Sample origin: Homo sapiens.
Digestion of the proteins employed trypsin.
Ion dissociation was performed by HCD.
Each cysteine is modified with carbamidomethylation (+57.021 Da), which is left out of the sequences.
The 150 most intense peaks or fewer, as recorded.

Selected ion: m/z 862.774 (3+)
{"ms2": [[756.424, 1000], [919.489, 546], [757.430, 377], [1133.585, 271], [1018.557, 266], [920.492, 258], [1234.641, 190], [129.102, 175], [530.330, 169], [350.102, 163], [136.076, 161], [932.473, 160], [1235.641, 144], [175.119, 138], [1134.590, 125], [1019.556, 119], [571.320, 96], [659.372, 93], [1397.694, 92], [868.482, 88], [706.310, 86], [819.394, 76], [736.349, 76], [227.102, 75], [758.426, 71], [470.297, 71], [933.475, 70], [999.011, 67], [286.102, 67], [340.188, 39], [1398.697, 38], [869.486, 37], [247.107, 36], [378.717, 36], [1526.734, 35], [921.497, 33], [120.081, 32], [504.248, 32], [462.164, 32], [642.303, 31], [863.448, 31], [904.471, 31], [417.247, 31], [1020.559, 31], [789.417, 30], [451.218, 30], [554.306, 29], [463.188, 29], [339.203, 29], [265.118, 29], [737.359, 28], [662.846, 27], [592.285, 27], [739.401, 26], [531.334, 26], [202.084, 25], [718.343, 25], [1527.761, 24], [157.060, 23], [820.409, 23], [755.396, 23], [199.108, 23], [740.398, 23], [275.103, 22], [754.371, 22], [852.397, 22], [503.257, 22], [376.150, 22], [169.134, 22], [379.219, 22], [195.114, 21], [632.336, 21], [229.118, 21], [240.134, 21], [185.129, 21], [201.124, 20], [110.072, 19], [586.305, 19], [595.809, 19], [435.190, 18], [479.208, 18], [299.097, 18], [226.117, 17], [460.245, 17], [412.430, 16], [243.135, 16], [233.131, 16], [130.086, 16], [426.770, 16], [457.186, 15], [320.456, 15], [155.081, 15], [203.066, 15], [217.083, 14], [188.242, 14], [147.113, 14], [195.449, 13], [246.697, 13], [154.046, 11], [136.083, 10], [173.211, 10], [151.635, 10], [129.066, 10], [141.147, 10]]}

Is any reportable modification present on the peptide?
Yes, report oxidation on M3.

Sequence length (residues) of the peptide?
21 amino acid residues.

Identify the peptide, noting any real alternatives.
{"SDM[+15.9949]LKDIIKEYTDVYPEIIER": "secure, 99%"}

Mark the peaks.
ion	m/z
immonium Y	136.076
y1	175.119
PE-CO internal	199.108
DI-CO internal	201.124
b2	203.066
TD internal	217.083
PE internal	227.102
DI internal	229.118
EI internal	243.135
YT-H2O internal	247.107
YT internal	265.118
b3-CH4SO	286.102
PEI internal	340.188
b3	350.102
y6++	378.717
y6++ iso1	379.219
y3	417.247
a4	435.190
y7++	460.245
b4	463.188
LKDI internal	470.297
DM[+15.9949]LK internal	504.248
y4	530.330
y4 iso1	531.334
b10-H2O++	586.305
y5	659.372
b6	706.310
y6-NH3	739.401
b7-CH4SO	755.396
y6	756.424
y6 iso1	757.430
b7	819.394
b8-CH4SO	868.482
b8-CH4SO iso1	869.486
y7	919.489
y7 iso1	920.492
y7 iso2	921.497
b8	932.473
b8 iso1	933.475
y8	1018.557
y8 iso1	1019.556
y8 iso2	1020.559
y9	1133.585
y9 iso1	1134.590
y10	1234.641
y10 iso1	1235.641
y11	1397.694
y11 iso1	1398.697
y12	1526.734

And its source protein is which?
Melanoma-associated antigen D2 (MAGED2, Q9UNF1), residues 303 to 323.

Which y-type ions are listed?
y1, y3, y4, y5, y6, y7, y8, y9, y10, y11 and y12.

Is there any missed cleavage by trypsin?
missed=2; after K5 and K9.

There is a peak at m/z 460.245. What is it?
The ion y7++ accounts for m/z 460.245: the last 7 residues (YPEIIER), charge 2+.